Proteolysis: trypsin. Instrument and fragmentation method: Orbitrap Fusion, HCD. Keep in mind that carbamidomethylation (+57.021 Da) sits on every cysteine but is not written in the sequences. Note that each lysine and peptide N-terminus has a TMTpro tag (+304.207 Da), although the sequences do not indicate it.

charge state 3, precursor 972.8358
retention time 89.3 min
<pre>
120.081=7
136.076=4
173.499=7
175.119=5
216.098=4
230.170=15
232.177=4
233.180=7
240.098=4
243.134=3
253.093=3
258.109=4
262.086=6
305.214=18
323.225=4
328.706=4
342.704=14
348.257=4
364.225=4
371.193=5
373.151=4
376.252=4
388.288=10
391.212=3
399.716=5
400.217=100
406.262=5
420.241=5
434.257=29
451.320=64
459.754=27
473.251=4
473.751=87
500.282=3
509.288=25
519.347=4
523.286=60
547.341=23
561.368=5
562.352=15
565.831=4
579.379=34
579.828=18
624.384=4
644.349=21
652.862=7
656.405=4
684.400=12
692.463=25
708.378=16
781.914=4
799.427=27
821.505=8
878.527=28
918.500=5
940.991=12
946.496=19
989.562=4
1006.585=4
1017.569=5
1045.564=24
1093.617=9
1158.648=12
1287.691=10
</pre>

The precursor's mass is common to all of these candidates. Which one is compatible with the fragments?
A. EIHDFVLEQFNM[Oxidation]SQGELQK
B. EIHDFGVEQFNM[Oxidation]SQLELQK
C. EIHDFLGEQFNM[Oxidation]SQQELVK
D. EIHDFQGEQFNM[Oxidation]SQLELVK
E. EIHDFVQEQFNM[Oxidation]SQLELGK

The answer is EIHDFVLEQFNM[Oxidation]SQGELQK, option A. Matching the b and y ions to the spectrum gives 23 for A, 12 for B, 9 for C, 9 for D and 11 for E.

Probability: 0.99
Interpreted peaks:
m/z 120.081: imm. F
m/z 216.098: internal SQ
m/z 240.098: internal EQ-H2O
m/z 243.134: internal LE
m/z 253.093: internal HD
m/z 258.109: internal EQ
m/z 262.086: internal NM[Oxidation]
m/z 305.214: tag ion
m/z 342.704: b3²⁺
m/z 371.193: internal LEQ
m/z 391.212: b4-H2O²⁺
m/z 400.217: b4²⁺
m/z 406.262: a1
m/z 434.257: b1
m/z 451.320: y1
m/z 473.751: b5²⁺
m/z 519.347: a2
m/z 523.286: b6²⁺
m/z 547.341: b2
m/z 561.368: y2-H2O
m/z 562.352: y2-NH3
m/z 579.379: y2
m/z 579.828: b7²⁺
m/z 644.349: b8²⁺
m/z 656.405: a3
m/z 684.400: b3
m/z 692.463: y3
m/z 708.378: b9²⁺
m/z 781.914: b10²⁺
m/z 799.427: b4
m/z 821.505: y4
m/z 878.527: y5
m/z 918.500: a5
m/z 946.496: b5
m/z 989.562: y6-NH3
m/z 1006.585: y6
m/z 1017.569: a6
m/z 1045.564: b6
m/z 1093.617: y7
m/z 1158.648: b7
m/z 1287.691: b8